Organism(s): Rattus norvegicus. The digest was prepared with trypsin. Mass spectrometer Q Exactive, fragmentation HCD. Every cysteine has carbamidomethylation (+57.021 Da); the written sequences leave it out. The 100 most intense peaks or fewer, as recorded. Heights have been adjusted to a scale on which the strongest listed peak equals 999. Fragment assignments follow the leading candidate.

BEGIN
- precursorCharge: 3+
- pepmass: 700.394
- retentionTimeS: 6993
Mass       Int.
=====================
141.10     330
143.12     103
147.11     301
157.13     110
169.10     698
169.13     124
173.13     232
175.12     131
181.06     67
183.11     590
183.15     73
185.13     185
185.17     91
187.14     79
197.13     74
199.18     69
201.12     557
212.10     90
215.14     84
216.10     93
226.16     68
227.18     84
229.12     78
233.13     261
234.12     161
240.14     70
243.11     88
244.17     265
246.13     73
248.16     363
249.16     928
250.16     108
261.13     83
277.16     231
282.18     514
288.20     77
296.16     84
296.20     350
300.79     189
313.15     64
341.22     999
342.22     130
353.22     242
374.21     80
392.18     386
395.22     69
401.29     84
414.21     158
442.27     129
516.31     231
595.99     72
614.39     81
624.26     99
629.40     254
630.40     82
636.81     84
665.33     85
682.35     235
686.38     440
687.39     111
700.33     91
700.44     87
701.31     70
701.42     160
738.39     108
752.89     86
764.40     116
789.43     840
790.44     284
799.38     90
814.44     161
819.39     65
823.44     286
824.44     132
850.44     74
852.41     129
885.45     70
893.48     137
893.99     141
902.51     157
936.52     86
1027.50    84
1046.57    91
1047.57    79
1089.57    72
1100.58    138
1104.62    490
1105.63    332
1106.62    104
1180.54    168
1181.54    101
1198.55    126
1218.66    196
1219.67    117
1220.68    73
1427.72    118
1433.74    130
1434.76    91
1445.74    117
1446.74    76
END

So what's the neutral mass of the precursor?
Take the m/z, subtract 1.00728, multiply what remains by 3, and you get 2098.160 Da.

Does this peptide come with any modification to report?
No, nothing to report.

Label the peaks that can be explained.
147.11 -> y1; 173.13 -> a2; 183.11 -> b2-H2O; 201.12 -> b2; 244.17 -> y2; 282.18 -> internal IPA; 296.20 -> b3-H2O; 341.22 -> y3; 342.22 -> y3 13C; 353.22 -> internal PALA; 442.27 -> y4; 595.99 -> y17(3+); 686.38 -> y6; 687.39 -> y6 13C; 752.89 -> y14(2+); 823.44 -> y7; 824.44 -> y7 13C; 893.48 -> y17(2+); 893.99 -> y17(2+) 13C; 936.52 -> y8; 1104.62 -> y10; 1105.63 -> y10 13C; 1106.62 -> y10 13C2; 1218.66 -> y11; 1219.67 -> y11 13C; 1433.74 -> y13

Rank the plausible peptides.
#1 VTIPALASQNPAIHPFTPPK, probability 99%